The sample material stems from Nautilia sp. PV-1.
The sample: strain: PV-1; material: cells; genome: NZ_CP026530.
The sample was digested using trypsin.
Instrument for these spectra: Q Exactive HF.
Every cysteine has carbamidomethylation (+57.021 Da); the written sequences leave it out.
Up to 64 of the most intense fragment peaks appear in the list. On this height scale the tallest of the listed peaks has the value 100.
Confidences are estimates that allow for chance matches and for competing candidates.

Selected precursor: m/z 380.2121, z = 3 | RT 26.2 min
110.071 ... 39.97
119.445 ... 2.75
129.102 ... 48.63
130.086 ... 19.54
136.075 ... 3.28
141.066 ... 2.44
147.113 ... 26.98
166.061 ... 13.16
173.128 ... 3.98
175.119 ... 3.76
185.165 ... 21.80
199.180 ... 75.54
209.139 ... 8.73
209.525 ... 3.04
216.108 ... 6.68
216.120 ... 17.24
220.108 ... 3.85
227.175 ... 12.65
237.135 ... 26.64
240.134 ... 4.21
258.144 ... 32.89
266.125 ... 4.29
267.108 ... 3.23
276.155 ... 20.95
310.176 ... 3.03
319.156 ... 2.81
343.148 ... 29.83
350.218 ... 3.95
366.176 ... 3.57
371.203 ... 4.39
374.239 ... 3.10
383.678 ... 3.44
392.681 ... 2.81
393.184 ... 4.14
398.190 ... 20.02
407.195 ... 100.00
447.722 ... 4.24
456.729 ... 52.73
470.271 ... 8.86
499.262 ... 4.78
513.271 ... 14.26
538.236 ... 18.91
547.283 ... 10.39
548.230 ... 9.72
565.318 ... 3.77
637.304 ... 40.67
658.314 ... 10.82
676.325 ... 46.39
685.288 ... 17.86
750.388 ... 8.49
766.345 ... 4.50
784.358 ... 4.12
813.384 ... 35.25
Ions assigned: 407.20 y6 2+, 199.18 a2, 456.73 y7 2+, 129.10 y1-H2O, 676.33 y5, 110.07 imm. H, 813.38 y6, 258.14 y2-H2O, 147.11 y1, 237.14 internal-VH, 276.16 y2, 398.19 y6-H2O 2+, 130.09 y1-NH3, 538.24 internal-HERD, 513.27 y8 2+, 227.18 b2, 658.31 y5-H2O, 547.28 y4, 209.14 internal-VH-CO, 447.72 y7-H2O 2+, 350.22 internal-IVH, 366.18 internal-VHE, 267.11 internal-HE
Interpretation: LIVHERDEK [0.99]
Error: +0.2 ppm | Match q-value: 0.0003 | Protein match: DNA-directed RNA polymerase subunit beta (rpoB, B9L7J6) | Neutral mass: 1137.614 Da | Order taken from the database: R6-D7